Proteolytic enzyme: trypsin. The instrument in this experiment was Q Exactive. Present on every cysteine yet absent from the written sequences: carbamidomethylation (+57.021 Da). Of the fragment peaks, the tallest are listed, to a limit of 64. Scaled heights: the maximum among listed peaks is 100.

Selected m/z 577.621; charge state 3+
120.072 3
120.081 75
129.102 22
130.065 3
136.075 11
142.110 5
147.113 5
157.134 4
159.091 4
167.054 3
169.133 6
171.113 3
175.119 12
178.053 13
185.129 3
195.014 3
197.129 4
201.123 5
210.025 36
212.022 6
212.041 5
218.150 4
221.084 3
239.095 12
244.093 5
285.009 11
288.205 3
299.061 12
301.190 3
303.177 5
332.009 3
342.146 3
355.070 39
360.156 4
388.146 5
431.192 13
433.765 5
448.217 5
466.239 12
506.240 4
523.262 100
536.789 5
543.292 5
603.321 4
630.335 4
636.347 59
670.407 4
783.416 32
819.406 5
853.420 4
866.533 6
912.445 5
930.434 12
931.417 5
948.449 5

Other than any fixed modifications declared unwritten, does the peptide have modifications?
The answer is no.

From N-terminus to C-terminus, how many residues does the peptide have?
15 amino acid residues.

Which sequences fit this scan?
QTFALSGNEFLGYQR (prob. 0.99)

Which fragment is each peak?
immonium F at 120.081 | immonium Y at 136.075 | internal AL-CO at 157.134 | internal LG at 171.113 | y1 at 175.119 | internal AL at 185.129 | internal LS at 201.123 | internal NE at 244.093 | y2 at 303.177 | b3-NH3 at 360.156 | internal SGNE at 388.146 | b4-NH3 at 431.192 | b4 at 448.217 | y3 at 466.239 | y4-NH3 at 506.240 | y4 at 523.262 | b5-H2O at 543.292 | b6-H2O at 630.335 | y5 at 636.347 | y6 at 783.416 | b8 at 819.406 | y7 at 912.445 | b9-H2O at 930.434 | b9-NH3 at 931.417 | b9 at 948.449

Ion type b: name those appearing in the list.
b4, b8 and b9.